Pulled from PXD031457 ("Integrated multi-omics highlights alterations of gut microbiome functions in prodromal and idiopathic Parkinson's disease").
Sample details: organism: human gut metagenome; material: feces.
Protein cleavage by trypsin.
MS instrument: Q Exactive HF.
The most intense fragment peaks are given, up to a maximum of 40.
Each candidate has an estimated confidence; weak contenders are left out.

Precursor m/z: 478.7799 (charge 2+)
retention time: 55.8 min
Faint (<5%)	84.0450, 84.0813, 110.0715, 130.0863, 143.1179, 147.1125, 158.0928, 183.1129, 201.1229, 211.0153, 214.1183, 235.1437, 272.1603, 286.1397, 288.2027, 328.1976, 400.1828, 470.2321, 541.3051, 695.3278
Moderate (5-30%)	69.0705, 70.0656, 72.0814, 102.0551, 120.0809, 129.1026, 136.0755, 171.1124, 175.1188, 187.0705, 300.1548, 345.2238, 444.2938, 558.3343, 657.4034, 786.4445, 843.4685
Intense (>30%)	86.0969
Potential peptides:
  IGEVNVGLR | near certain
Molecular formula: C41H73N13O13
Calculated monoisotopic mass: 955.5451 Da
Mass error: +0.2 ppm
Explained intensity: 81%
Bonds covered: 8 of 8
Order not shown by the fragments: none
Matched peaks: 175.1188 y1+, 288.2027 y2+, 345.2238 y3+, 444.2938 y4+, 558.3343 y5+, 657.4034 y6+, 786.4445 y7+, 843.4685 y8+, 171.1124 b2+, 300.1548 b3+, 158.0928 y1-NH3+, 328.1976 y3-NH3+, 541.3051 y5-NH3+, 143.1179 a2+, 272.1603 a3+, 187.0705 int(GE), 214.1183 int(VN), 286.1397 int(GEV), 400.1828 int(GEVN), 72.0814 imm V, 84.0450 imm E-H2O, 86.0969 imm L/I, 102.0551 imm E